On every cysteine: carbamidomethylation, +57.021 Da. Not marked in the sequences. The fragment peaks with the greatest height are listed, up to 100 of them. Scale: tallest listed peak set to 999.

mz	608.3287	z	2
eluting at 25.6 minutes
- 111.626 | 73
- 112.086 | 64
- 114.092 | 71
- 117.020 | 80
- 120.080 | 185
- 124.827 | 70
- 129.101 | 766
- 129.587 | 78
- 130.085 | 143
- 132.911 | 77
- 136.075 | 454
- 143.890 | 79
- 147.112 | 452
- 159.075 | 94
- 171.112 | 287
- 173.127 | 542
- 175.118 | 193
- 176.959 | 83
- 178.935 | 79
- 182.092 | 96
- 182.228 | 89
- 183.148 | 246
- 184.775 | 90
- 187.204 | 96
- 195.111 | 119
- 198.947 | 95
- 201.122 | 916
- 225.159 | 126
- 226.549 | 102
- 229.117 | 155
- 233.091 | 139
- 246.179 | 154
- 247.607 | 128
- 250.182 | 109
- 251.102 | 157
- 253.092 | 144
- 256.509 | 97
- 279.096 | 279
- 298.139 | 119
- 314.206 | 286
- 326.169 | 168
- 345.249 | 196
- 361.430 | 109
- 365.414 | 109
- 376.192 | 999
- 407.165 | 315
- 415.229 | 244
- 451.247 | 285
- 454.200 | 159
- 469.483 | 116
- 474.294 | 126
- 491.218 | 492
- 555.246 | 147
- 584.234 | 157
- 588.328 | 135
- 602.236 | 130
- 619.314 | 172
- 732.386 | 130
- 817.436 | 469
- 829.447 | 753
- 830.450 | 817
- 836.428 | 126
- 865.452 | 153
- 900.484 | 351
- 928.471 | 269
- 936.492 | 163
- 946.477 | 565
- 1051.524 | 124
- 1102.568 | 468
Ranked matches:
1. IGVETQNEVVK	99%
Modifications: none
Formula: C52H90N14O19
Theoretical neutral mass: 1214.6507 Da
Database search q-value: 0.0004
Species: Flavobacterium johnsoniae
Neutral mass: 1214.643 Da
Order taken from the database: T5-Q6
Annotated peaks:
- y1-H2O, 129.101
- y1-NH3, 130.085
- y1, 147.112
- b2, 171.112
- y2, 246.179
- y3, 345.249
- y4, 474.294
- y5, 588.328
- y7, 817.436
- y8-H2O, 928.471
- y8, 946.477
- y10, 1102.568

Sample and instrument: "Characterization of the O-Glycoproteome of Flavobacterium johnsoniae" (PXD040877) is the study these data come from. Taxonomy: Flavobacterium johnsoniae UW101. Sample details: strain: UW101; material: soluble fraction; extract: SDS-PAGE gel bands, trypsin digest. The proteins underwent trypsin digestion. Instrument = Orbitrap Fusion Lumos.